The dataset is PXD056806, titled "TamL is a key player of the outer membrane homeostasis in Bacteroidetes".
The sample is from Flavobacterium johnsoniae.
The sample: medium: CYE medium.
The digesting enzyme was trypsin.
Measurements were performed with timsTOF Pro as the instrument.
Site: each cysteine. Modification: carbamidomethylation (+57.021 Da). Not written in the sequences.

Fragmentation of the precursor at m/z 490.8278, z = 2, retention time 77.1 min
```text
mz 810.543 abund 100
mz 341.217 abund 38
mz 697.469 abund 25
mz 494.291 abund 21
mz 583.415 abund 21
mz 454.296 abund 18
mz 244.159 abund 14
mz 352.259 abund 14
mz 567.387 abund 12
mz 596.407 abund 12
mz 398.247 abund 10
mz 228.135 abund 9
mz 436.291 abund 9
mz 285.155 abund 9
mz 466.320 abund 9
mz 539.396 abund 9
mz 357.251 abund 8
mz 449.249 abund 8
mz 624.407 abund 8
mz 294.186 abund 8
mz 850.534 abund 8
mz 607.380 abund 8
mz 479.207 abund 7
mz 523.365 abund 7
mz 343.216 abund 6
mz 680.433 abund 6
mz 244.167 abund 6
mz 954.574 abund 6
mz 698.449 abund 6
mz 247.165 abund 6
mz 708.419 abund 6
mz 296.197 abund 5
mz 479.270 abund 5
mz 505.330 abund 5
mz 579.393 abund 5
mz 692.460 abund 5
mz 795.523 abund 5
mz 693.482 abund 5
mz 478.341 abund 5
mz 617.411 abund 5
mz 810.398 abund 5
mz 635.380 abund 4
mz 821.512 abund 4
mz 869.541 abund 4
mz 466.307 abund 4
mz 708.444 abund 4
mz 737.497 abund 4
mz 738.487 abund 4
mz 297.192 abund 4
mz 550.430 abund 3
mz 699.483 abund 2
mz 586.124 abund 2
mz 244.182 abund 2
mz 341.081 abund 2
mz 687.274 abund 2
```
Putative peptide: GIINLLIPK, 99%
PTMs: none | Chemical formula: C47H85N11O11 | Error: -2.0 ppm | Intensity explained: 50% | Cleavages seen: 5 of 8 | From protein: Uncharacterized protein (Fjoh_3030, A5FFH0) | Neutral mass: 979.641 Da | Residues the ladder does not order: G1-I2, P8-K9
Assigned peaks:
```text
mz 810.543 abund 100 "y7"
mz 341.217 abund 38 "internal IIN"
mz 697.469 abund 25 "y6"
mz 494.291 abund 21 "b5-NH3"
mz 583.415 abund 21 "y5"
mz 454.296 abund 18 "?"
mz 244.159 abund 14 "?"
mz 352.259 abund 14 "?"
mz 567.387 abund 12 "?"
mz 596.407 abund 12 "?"
mz 398.247 abund 10 "b4"
mz 228.135 abund 9 "internal IN"
mz 436.291 abund 9 "?"
mz 285.155 abund 9 "?"
mz 466.320 abund 9 "?"
mz 539.396 abund 9 "?"
mz 357.251 abund 8 "y3"
mz 449.249 abund 8 "?"
mz 624.407 abund 8 "b6"
mz 294.186 abund 8 "?"
mz 850.534 abund 8 "?"
mz 607.380 abund 8 "b6-NH3"
mz 479.207 abund 7 "?"
mz 523.365 abund 7 "?"
mz 343.216 abund 6 "?"
mz 680.433 abund 6 "y6-NH3"
mz 244.167 abund 6 "y2"
mz 954.574 abund 6 "?"
mz 698.449 abund 6 "?"
mz 247.165 abund 6 "?"
mz 708.419 abund 6 "?"
mz 296.197 abund 5 "?"
mz 479.270 abund 5 "?"
mz 505.330 abund 5 "?"
mz 579.393 abund 5 "?"
mz 692.460 abund 5 "?"
mz 795.523 abund 5 "?"
mz 693.482 abund 5 "?"
mz 478.341 abund 5 "?"
mz 617.411 abund 5 "?"
mz 810.398 abund 5 "?"
mz 635.380 abund 4 "?"
mz 821.512 abund 4 "?"
mz 869.541 abund 4 "?"
mz 466.307 abund 4 "?"
mz 708.444 abund 4 "?"
mz 737.497 abund 4 "b7"
mz 738.487 abund 4 "?"
mz 297.192 abund 4 "?"
mz 550.430 abund 3 "?"
mz 699.483 abund 2 "?"
mz 586.124 abund 2 "?"
mz 244.182 abund 2 "?"
mz 341.081 abund 2 "?"
mz 687.274 abund 2 "?"
```